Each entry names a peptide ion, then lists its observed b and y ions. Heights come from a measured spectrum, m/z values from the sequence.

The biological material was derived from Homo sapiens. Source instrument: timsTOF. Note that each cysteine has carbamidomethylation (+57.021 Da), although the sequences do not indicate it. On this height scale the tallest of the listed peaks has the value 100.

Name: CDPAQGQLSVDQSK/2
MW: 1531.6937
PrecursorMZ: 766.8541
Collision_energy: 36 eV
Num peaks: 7
276.06 99 b2
444.15 97 b4
477.23 42 y4
572.21 50 b5
663.33 100 y6
961.49 66 y9
1257.64 39 y12

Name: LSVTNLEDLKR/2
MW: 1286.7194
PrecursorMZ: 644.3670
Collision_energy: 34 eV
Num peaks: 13
201.12 60 b2
401.24 34 b4
416.30 37 y3
515.28 61 b5
531.32 100 y4
628.37 36 b6
660.37 96 y5
773.45 44 y6
872.44 29 b8
887.49 39 y7
988.54 55 y8
1087.61 43 y9
1174.64 29 y10

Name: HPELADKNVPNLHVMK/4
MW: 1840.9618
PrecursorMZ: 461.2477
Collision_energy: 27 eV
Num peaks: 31
235.12 70 b2
278.15 28 y2
332.16 43 b6++
364.16 75 b3
377.22 65 y3
419.73 38 y7++
453.23 100 b8++
469.27 47 y8++
477.25 30 b4
502.76 66 b9++
514.28 85 y4
548.28 52 b5
551.29 60 b10++
590.34 72 y10++
608.31 52 b11++
627.36 35 y5
647.85 72 y11++
663.31 85 b6
664.85 41 b12++
683.37 39 y12++
733.38 61 b13++
739.91 97 y13++
741.41 47 y6
791.40 42 b7
804.43 56 y14++
838.46 54 y7
905.45 37 b8
937.53 45 y8
1004.52 32 b9
1051.57 46 y9
1101.57 56 b10

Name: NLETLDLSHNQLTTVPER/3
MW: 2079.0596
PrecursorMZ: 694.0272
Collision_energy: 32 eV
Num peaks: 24
228.13 42 b2
304.16 50 y2
357.18 48 b3
401.21 28 y3
458.22 46 b4
500.28 29 y4
597.81 38 y10++
601.33 34 y5
633.31 34 b11++
641.33 100 y11++
686.34 24 b6
689.85 54 b12++
702.38 44 y6
755.39 58 y13++
811.93 87 y14++
815.46 14 y7
862.45 47 y15++
926.97 65 y16++
983.52 32 y17++
1023.51 29 b9
1057.56 38 y9
1137.55 30 b10
1194.62 42 y10
1281.65 30 y11

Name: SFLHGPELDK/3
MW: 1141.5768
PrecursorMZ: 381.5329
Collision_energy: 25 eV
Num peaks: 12
235.11 63 b2
375.22 17 y3
398.20 100 y7++
454.75 65 y8++
504.27 20 y4
528.28 76 y9++
542.27 44 b5
601.32 33 y5
658.34 46 y6
768.37 26 b7
795.40 27 y7
881.45 30 b8

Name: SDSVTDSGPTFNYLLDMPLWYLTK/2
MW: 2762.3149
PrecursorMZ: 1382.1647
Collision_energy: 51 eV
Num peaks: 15
248.16 77 y2
361.24 44 y3
389.17 68 b4
524.31 35 y4
605.24 52 b6
692.27 82 b7
749.29 78 b8
846.35 52 b9
920.52 100 y7
1051.56 58 y8
1094.46 70 b11
1166.59 52 y9
1392.76 75 y11
1484.65 49 b14
1597.74 68 b15

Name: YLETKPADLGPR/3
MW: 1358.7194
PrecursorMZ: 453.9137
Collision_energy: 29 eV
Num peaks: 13
272.17 18 y2
277.15 69 b2
329.19 91 y3
427.25 100 y8++
442.28 66 y4
557.30 40 y5
598.84 39 y11++
628.34 68 y6
635.34 39 b5
725.39 46 y7
853.49 37 y8
954.54 53 y9
1083.58 48 y10

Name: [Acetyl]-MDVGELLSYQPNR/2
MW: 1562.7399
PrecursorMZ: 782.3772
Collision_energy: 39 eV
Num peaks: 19
289.09 12 b2
289.16 11 y2
386.21 73 y3
388.15 24 b3
445.18 39 b4
514.27 33 y4
574.22 83 b5
677.34 14 y5
687.30 25 b6
764.37 100 y6
800.39 16 b7
877.45 35 y7
887.42 7 b8
990.54 25 y8
1119.58 8 y9
1176.60 26 y10
1178.54 5 b10
1275.67 6 y11
1390.70 4 y12

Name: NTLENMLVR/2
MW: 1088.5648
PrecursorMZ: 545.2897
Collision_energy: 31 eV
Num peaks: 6
329.18 49 b3
387.27 38 y3
518.31 46 y4
632.35 96 y5
761.40 100 y6
975.53 38 y8

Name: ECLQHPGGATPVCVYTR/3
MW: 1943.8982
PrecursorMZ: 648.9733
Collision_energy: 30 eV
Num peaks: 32
290.08 34 b2
349.67 31 y5++
403.16 13 b3
439.23 28 y3
447.73 100 y7++
498.25 37 y8++
526.23 32 b10++
531.22 27 b4
538.30 43 y4
562.28 24 y10++
574.76 32 b11++
624.30 40 b12++
639.32 42 y12++
668.28 27 b5
698.33 62 y5
704.31 25 b13++
707.85 31 y13++
753.85 15 b14++
765.33 25 b6
771.88 30 y14++
797.40 25 y6
822.36 17 b7
828.42 72 y15++
879.38 18 b8
894.45 60 y7
908.44 41 y16++
950.41 27 b9
995.50 12 y8
1051.46 21 b10
1123.56 15 y10
1247.58 24 b12
1277.63 27 y12

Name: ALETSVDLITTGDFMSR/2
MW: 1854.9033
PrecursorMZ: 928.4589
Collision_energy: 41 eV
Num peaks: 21
314.17 54 b3
393.19 25 y3
415.22 86 b4
502.25 49 b5
540.26 53 y4
601.32 24 b6
655.29 42 y5
712.31 25 y6
716.35 33 b7
813.36 59 y7
829.43 42 b8
914.40 40 y8
942.51 100 b9
1027.49 21 y9
1043.56 23 b10
1140.57 51 y10
1144.61 28 b11
1201.63 33 b12
1255.60 74 y11
1354.67 14 y12
1441.70 34 y13

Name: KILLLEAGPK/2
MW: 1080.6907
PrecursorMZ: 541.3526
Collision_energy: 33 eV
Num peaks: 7
355.27 11 b3
468.35 15 b4
614.35 100 y6
727.43 18 y7
840.52 23 y8
935.59 8 b9
953.60 21 y9

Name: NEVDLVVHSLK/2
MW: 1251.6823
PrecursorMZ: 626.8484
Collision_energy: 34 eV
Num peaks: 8
260.20 49 y2
458.19 75 b4
484.29 69 y4
583.36 42 y5
682.42 46 y6
795.51 34 y7
910.54 100 y8
1009.60 26 y9

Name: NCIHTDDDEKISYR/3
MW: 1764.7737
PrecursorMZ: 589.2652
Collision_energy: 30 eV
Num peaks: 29
275.08 57 b2
333.70 54 y5++
338.18 18 y2
388.16 58 b3
398.22 76 y6++
425.21 60 y3
455.74 21 y7++
486.18 16 b8++
513.25 43 y8++
525.22 48 b4
538.30 71 y4
614.75 53 b10++
621.29 47 y10++
626.27 26 b5
666.39 31 y5
671.29 40 b11++
689.82 100 y11++
741.30 27 b6
746.36 60 y12++
795.44 23 y6
826.37 38 y13++
856.33 65 b7
910.46 35 y7
971.35 27 b8
1025.49 42 y8
1100.39 20 b9
1140.52 26 y9
1228.49 24 b10
1241.56 98 y10